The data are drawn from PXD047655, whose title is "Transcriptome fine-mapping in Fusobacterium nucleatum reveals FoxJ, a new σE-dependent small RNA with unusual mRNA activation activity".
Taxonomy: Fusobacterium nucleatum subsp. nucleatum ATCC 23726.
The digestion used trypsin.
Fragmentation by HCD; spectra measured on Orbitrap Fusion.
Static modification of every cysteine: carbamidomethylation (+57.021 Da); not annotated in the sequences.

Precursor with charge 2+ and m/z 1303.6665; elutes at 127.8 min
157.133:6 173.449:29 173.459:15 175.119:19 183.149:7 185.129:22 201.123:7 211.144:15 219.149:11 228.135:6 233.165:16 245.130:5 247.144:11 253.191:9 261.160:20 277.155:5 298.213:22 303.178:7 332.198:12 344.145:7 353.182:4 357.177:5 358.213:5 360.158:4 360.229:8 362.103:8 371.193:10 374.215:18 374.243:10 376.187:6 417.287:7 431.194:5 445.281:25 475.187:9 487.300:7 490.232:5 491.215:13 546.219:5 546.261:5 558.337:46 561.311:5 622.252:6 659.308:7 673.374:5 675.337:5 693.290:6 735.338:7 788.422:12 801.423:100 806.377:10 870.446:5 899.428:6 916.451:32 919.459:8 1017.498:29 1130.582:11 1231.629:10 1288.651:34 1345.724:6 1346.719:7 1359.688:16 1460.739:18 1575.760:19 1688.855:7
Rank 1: IAIFIDDMIDTAGTITNGADAIAQR
Conf.: confident, 99%
Alternatives: none in contention
Modifications: none | Molecular formula: C112H184N30O39S | Bonds covered: 11 of 24 | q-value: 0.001 | Protein's organism: Fusobacterium nucleatum | Observed mass: 2605.318 Da | Stretches of unproven order: I1-A2, I5-D7, I9-N17, G18-D20
Peaks accounted for: 157.133: a2+ | 175.119: y1+ | 185.129: b2+ | 298.213: b3+ | 303.178: y2+ | 332.198: internal AIF | 344.145: internal IDD | 360.158: internal DMI | 362.103: internal DDM | 371.193: internal ADAI | 374.215: y3+ | 374.243: internal IFI | 376.187: internal FID | 417.287: a4+ | 445.281: b4+ | 475.187: internal IDDM | 487.300: y4+ | 491.215: internal FIDD | 558.337: y5+ | 788.422: b7+ | 801.423: y8+ | 919.459: b8+